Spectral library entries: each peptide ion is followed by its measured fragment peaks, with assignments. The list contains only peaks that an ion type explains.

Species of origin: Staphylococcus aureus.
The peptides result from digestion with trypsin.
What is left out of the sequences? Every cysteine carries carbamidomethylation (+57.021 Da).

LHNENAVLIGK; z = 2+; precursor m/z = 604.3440
84.045 5 Imm-E-H2O
84.081 23 Imm-K-NH3
86.097 71 Imm-L/I
110.072 27 Imm-H
129.103 49 y(1)-H2O+
130.086 13 y(1)-NH3+
147.113 29 y(1)+
186.124 13 y(2)-H2O+
199.181 7 internal LI-CO
204.135 82 y(2)+
223.155 33 a(2)+
227.176 4 internal LI
251.150 100 b(2)+
252.109 5 internal HN
317.218 32 y(3)+
340.164 5 b(6)++
365.193 14 b(3)+
389.699 6 b(7)++
429.175 11 internal NENA
430.304 25 y(4)+
547.802 86 y(10)++
595.824 7 parent-NH3++
600.406 7 y(6)+
679.320 24 b(6)+
714.448 5 y(7)+
761.360 11 b(7)-NH3+
778.384 47 b(7)+
843.500 7 y(8)+
863.473 8 a(8)+
891.463 31 b(8)+
940.514 8 y(9)-NH3+
957.536 63 y(9)+
1004.555 7 b(9)+
Confidence: confident, 99%

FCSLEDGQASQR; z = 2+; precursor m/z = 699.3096
120.081 62 Imm-F
133.043 3 Imm-C(cam)
173.129 5 internal SL-CO
175.119 10 y(1)+
183.113 2 internal SL-H2O
201.124 6 internal SL
248.070 6 internal CS
280.111 12 a(2)+
303.177 5 y(2)+
308.106 37 b(2)+
343.144 6 internal CSL-H2O
361.156 5 internal CSL
377.128 13 b(3)-H2O+
390.208 17 y(3)+
395.138 21 b(3)+
461.247 20 y(4)+
536.752 4 y(10)-H2O++
589.304 6 y(5)+
625.773 2 y(11)++
646.327 46 y(6)+
744.320 3 y(7)-NH3+
761.356 45 y(7)+
872.379 6 y(8)-H2O+
890.397 60 y(8)+
1003.482 26 y(9)+
1072.502 11 y(10)-H2O+
1090.514 100 y(10)+
1250.540 3 y(11)+
Confidence: confident, 99%